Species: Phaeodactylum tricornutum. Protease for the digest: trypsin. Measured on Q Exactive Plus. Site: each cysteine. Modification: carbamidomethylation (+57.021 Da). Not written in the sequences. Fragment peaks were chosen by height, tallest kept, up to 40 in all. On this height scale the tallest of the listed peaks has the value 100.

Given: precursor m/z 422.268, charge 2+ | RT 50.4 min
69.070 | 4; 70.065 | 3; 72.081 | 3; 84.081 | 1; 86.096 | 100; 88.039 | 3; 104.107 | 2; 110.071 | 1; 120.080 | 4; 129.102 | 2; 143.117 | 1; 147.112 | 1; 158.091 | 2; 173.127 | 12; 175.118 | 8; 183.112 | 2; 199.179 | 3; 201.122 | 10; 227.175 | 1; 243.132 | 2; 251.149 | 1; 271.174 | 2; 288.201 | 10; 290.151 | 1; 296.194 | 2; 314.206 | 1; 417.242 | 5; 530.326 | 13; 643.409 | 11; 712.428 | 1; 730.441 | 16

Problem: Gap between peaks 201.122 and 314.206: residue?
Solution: A difference of 113.084 is observed; it matches leucine or isoleucine (L/I), residue mass 113.084.

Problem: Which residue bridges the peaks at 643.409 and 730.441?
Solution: For a gap of 87.032, the match is serine (S), with residue mass 87.032.

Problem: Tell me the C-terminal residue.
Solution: Arginine [R].

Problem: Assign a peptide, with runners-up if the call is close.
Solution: ISILELR - 99%

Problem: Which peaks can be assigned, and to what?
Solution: 175.118 y1+ +R | 288.201 y2+ +L | 417.242 y3+ +E | 530.326 y4+ +L | 643.409 y5+ +I | 730.441 y6+ +S | 201.122 b2+ +IS | 314.206 b3+ +I | 158.091 y1-NH3+ | 271.174 y2-NH3+ | 712.428 y6-H2O+ | 183.112 b2-H2O+ | 296.194 b3-H2O+ | 173.127 a2+ | 199.179 internal IL-CO | 227.175 internal IL | 243.132 internal LE | 86.096 immonium L/I